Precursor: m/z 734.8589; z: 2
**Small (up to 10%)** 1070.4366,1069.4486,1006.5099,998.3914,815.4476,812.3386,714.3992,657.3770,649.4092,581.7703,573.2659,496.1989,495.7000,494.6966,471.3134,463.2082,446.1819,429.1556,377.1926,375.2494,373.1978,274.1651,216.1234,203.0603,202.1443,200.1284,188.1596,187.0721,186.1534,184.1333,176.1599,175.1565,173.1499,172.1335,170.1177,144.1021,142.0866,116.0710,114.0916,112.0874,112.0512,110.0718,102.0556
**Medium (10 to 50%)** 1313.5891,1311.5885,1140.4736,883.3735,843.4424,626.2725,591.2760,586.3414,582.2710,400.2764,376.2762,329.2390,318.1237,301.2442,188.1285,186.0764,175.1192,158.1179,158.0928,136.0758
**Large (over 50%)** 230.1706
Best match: [+229.1629]-VAADAGEYQC[+57.0215]R
Match confidence: almost certain, 99%
Close rivals: none
Formula: C58[13C]4H98N17[15N]O21S
Calculated monoisotopic mass: 1467.6979 Da
Error: +3.6 ppm
Intensity explained: 55%
Bonds covered: 9 of 10
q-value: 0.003
Taxon: Mus musculus
Neutral mass: 1467.703 Da
Peptide ends: one end was not made by the enzyme
Order not fixed by the main ion series: Q9-C10
Interpreted peaks: {"cleaved tag": 230.1706, "y7": 883.3735, "b4": 586.3414, "b1": 329.2390, "a1": 301.2442, "b7": 843.4424, "y1": 175.1192, "b2": 400.2764, "immonium Y": 136.0758, "y4": 626.2725, "y10": 1140.4736, "y2-17": 318.1237, "y1-17": 158.0928, "b6": 714.3992, "b3": 471.3134, "a7": 815.4476, "immonium R-17": 112.0874, "b5": 657.3770, "immonium E": 102.0556, "int. AD": 187.0721, "y3-17": 446.1819, "b8": 1006.5099, "y3": 463.2082, "y6": 812.3386}

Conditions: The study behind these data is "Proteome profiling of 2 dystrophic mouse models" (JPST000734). Organism(s): Mus musculus. Protease used: trypsin. Spectra from Q Exactive, fragmentation method HCD.